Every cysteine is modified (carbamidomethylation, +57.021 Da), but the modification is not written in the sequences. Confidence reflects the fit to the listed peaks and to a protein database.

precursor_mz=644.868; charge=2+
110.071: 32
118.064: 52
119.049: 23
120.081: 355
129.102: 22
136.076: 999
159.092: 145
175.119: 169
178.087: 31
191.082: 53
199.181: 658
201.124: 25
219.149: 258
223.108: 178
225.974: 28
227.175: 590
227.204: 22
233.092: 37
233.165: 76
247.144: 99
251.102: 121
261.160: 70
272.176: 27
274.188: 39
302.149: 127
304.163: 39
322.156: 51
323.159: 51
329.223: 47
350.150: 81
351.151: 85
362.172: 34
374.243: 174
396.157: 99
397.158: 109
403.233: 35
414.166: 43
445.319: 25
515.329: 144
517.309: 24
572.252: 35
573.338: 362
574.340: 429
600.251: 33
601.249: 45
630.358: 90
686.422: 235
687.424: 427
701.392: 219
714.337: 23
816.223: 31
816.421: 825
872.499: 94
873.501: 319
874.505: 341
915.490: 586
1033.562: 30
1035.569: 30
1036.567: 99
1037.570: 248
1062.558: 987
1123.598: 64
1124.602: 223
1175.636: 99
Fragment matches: 120.08 imm F; 175.12 y1; 199.18 a2; 219.15 FV-CO internal; 227.18 b2; 233.17 LF-CO internal; 247.14 FV internal; 261.16 LF internal; 274.19 y2; 362.17 FVD internal; 374.24 b3; 515.33 y4; 630.36 y5; 701.39 y6; 816.42 y7; 915.49 y8; 1062.56 y9; 1175.64 y10
Possible identities:
1. ILFVDADQIVR, 50%
2. IIFVDADQIVR, 50%
Mass alone cannot separate the I and L versions.
Measured neutral mass: 1287.721 Da
Likely co-fragmented peptide: YSYWIGLVER/2 at m/z 643.33, with 251.10 b2; 304.16 y2; 403.23 y3; 414.17 b3; 573.34 y5; 686.42 y6; 872.50 y7; 1035.57 y8

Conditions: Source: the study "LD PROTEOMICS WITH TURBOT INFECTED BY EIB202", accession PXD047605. Derived from Scophthalmus maximus. Proteins were subjected to digestion with trypsin. The instrument in this experiment was Q Exactive HF; ions were fragmented by HCD.